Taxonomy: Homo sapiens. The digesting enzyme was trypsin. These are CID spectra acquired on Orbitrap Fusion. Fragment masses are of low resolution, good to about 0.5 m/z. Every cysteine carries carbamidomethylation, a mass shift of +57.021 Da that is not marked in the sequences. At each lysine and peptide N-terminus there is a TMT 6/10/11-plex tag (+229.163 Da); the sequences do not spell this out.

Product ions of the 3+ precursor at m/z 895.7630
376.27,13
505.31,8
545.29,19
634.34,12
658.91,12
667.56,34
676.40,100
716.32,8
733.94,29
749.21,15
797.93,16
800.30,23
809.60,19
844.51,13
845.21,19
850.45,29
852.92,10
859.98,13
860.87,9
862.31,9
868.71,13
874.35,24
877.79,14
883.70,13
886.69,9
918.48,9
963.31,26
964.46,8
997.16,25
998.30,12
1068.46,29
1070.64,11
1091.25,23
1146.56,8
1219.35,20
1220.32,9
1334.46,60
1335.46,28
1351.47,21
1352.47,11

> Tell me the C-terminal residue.
That is lysine (K).

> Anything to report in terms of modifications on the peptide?
Yes, the peptide bears oxidation on M14.

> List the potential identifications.
1. VESPGTYQQDPWAM(ox)TDEEK - high

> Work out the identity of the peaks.
676.40 y9++; 1334.46 b10; 667.56 b10++; 733.94 y10++; 850.45 y5; 1068.46 y7; 1335.46 b10 isotope; 963.31 b7; 997.16 y6; 1091.25 b8 or b17++; 800.30 b6; 1351.47 y9; 1219.35 b9; 845.21 b13++; 545.29 b3; 809.60 b12++; 797.93 y11++; 749.21 y4; 376.27 y1; 658.91 b10-H2O++; 998.30 y6 isotope; 634.34 y3; 1070.64 y16++; 1352.47 y9 isotope; 852.92 y12-H2O++; 862.31 y12++; 918.48 b14++; 1220.32 b9 isotope; 964.46 b7 isotope; 716.32 b11++; 505.31 y2; 1146.56 b18-H2O++